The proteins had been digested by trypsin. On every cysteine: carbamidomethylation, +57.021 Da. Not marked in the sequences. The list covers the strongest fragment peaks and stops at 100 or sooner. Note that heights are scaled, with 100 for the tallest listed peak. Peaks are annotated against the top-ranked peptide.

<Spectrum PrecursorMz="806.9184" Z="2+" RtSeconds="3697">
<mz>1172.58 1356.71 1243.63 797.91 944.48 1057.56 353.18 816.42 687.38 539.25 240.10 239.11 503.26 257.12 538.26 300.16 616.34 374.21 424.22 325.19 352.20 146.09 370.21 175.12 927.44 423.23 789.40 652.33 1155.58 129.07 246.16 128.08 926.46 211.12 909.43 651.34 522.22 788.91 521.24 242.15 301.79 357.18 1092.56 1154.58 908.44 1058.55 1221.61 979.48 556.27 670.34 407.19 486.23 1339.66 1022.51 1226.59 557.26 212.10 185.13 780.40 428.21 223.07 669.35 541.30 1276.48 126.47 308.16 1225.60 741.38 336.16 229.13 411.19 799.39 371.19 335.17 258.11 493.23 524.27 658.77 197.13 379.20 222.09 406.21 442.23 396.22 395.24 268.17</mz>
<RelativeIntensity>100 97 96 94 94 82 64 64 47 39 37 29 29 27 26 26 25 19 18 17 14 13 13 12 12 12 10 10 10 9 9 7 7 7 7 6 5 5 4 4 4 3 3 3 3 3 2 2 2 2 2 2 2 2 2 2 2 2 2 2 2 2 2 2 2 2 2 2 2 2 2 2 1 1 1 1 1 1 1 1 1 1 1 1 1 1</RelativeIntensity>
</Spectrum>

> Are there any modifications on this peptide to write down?
Negative.

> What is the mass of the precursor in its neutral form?
It is 1611.822 Da, since (m/z − 1.00728) × 2 gives that value.

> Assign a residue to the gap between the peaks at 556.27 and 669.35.
The spacing comes out at 113.08. That corresponds to leucine or isoleucine (L/I), residue mass 113.08.

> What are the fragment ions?
* 175.12 = y1
* 185.13 = internal LA
* 229.13 = a2
* 239.11 = b2-18
* 240.10 = b2-17
* 242.15 = internal QL
* 246.16 = y2
* 257.12 = b2
* 258.11 = internal QE
* 300.16 = internal LAD
* 352.20 = b3-18
* 353.18 = b3-17
* 357.18 = y3-17
* 370.21 = b3
* 374.21 = y3
* 423.23 = b4-18
* 424.22 = b4-17
* 428.21 = internal QLAD
* 442.23 = internal LQEA
* 486.23 = y4-17
* 503.26 = y4
* 538.26 = b5-18
* 539.25 = b5-17
* 556.27 = b5
* 616.34 = y5
* 651.34 = b6-18
* 652.33 = b6-17
* 669.35 = b6
* 687.38 = y6
* 780.40 = b7-17
* 797.91 = precursor-18(2+)
* 799.39 = y7-17
* 816.42 = y7
* 908.44 = b8-18
* 909.43 = b8-17
* 926.46 = b8
* 927.44 = y8-17
* 944.48 = y8
* 979.48 = b9-18
* 1057.56 = y9
* 1092.56 = b10-18
* 1154.58 = y10-18
* 1155.58 = y10-17
* 1172.58 = y10
* 1221.61 = b11-18
* 1226.59 = y11-17
* 1243.63 = y11
* 1356.71 = y12

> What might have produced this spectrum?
{"QQLADLQEALEQAR": 0.99}

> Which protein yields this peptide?
Uncharacterized protein (SMACR_04508, A0A8S8ZUT6), residues 1065 to 1078.